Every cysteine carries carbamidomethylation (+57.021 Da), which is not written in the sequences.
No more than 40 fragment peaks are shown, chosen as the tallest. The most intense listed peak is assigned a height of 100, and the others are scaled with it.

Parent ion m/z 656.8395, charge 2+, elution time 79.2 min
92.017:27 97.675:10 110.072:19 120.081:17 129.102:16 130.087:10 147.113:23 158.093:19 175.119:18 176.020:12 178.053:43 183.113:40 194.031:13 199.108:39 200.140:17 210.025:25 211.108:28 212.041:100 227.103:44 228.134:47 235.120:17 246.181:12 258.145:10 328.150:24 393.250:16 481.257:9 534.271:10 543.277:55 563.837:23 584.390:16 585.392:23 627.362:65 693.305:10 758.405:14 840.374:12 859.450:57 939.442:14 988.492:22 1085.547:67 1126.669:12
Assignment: LNPETMPHFVK (confidence 0.99)
Modifications: none
Chemical formula: C60H93N15O16S
Precursor mass error: -0.1 ppm
Matched intensity: 61%
Bonds covered: 8 of 10
Source protein: Translation initiation factor IF-2, chloroplastic (LtaPh_2211900, A0A640KHR1)
Protein positions: 117-127
Species: Leishmania tarentolae
Precursor neutral mass: 1311.664 Da
Residues the ladder does not order: L1-N2, P7-H8
Assignments: {"Imm-H": 110.072, "Imm-F": 120.081, "y1-18": 129.102, "y1-17": 130.087, "y1": 147.113, "int. PE-28": 199.108, "a2": 200.140, "b2-17": 211.108, "int. PE": 227.103, "b2": 228.134, "int. PH": 235.120, "y2": 246.181, "int. PET": 328.150, "y3": 393.250, "int. PHFV": 481.257, "y9-18^2+": 534.271, "y9^2+": 543.277, "y5": 627.362, "int. PETMPH": 693.305, "y6": 758.405, "y7": 859.450, "y8": 988.492, "y9": 1085.547}

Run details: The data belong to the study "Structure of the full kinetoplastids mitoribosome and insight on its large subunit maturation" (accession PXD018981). The study covers Leishmania tarentolae and Trypanosoma cruzi cruzi. The proteins underwent trypsin digestion. Acquisition: HCD on Q Exactive.